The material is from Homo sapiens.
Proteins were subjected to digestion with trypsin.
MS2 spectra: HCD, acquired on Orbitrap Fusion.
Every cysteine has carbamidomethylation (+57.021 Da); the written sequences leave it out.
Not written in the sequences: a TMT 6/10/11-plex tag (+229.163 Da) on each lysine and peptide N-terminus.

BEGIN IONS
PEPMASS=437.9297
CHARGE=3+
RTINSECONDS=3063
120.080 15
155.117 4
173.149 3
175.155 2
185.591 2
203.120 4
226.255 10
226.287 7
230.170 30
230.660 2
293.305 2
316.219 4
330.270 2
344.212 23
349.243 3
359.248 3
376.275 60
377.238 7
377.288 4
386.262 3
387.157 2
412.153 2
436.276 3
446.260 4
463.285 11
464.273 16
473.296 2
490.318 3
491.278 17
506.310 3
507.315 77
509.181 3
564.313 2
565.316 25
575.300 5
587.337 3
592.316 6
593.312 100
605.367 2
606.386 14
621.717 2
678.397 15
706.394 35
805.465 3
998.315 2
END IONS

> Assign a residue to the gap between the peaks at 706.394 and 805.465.
For a gap of 99.071, the match is valine (V), with residue mass 99.068.

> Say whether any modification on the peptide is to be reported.
No, none.

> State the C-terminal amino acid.
Lysine [K].

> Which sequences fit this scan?
FSELVMK [secure, 99%]

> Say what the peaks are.
y1 at 376.275; y2 at 507.315; y3 at 606.386; b1 at 377.238; b2 at 464.273; b3 at 593.312; b4 at 706.394; b5 at 805.465; y1-NH3 at 359.248; b2-H2O at 446.260; b3-H2O at 575.300; a1 at 349.243; a2 at 436.276; a3 at 565.316; a4 at 678.397; Imm-F at 120.080; cleaved tag at 230.170

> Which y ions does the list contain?
y1, y2 and y3.

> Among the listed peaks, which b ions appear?
b1, b2, b3, b4 and b5.